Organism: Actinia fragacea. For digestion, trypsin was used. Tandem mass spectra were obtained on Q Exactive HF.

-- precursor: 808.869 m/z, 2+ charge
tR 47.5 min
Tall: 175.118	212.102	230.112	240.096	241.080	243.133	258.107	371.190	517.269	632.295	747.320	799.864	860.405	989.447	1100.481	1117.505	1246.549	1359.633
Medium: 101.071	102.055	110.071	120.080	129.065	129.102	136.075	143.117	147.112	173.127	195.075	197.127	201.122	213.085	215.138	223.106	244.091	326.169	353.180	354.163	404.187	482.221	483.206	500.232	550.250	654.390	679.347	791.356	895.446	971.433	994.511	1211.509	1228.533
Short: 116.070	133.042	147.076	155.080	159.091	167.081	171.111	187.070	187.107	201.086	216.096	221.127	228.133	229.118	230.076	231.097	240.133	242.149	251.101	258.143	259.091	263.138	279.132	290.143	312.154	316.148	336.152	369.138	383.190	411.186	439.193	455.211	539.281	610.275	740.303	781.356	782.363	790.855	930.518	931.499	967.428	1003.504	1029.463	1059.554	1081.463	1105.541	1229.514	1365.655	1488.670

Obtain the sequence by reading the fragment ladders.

A precursor at m/z 808.869 with charge 2+ means a neutral mass of 1615.723 Da.

The y series is read from the C-terminus and starts from water plus a proton (19.018):
y1 175.118: +156.100 = R
y2 290.143: +115.025 = D
y3 404.187: +114.044 = N
y4 517.269: +113.082 = L/I
y5 632.295: +115.026 = D
y6 747.320: +115.025 = D
y7 860.405: +113.085 = L/I
y8 989.447: +129.042 = E
y9 1117.505: +128.058 = Q
y10 1246.549: +129.044 = E
y11 1359.633: +113.084 = L/I
y12 1488.670: +129.037 = E
Beyond the last y ion, up to the whole peptide (MH+): 128.06 = Q

b ions: N-terminus first, starting mass one proton (1.007):
b2 258.107: +257.100 = a gap that could be A + W, or C(+57.02) + P, or E + Q
b3 371.190: +113.083 = L/I
b4 500.232: +129.042 = E

Sequence matched: QELEQELDDLNDR (theoretical mass 1615.733 Da). The masses do not tell L from I, so that choice is not read from the ladders.

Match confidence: 0.99
Ion assignments: 175.118 is y1, 290.143 is y2, 404.187 is y3, 517.269 is y4, 632.295 is y5, 747.320 is y6, 860.405 is y7, 989.447 is y8, 1117.505 is y9, 1246.549 is y10, 1359.633 is y11, 1488.670 is y12, 258.107 is b2, 371.190 is b3, 500.232 is b4, 971.433 is y8-H2O, 550.250 is y9-H2O^2, 1228.533 is y10-H2O, 1229.514 is y10-NH3, 240.096 is b2-H2O, 241.080 is b2-NH3, 353.180 is b3-H2O, 354.163 is b3-NH3, 482.221 is b4-H2O, 483.206 is b4-NH3, 610.275 is b5-H2O, 740.303 is b6-NH3, 967.428 is b8-H2O, 101.071 is a1, 230.112 is a2, 799.864 is prec-H2O^2, 201.122 is internal-LD-CO, 215.138 is internal-EL-CO, 228.133 is internal-LN, 229.118 is internal-LD, 230.076 is internal-ND, 243.133 is internal-EL, 102.055 is immonium E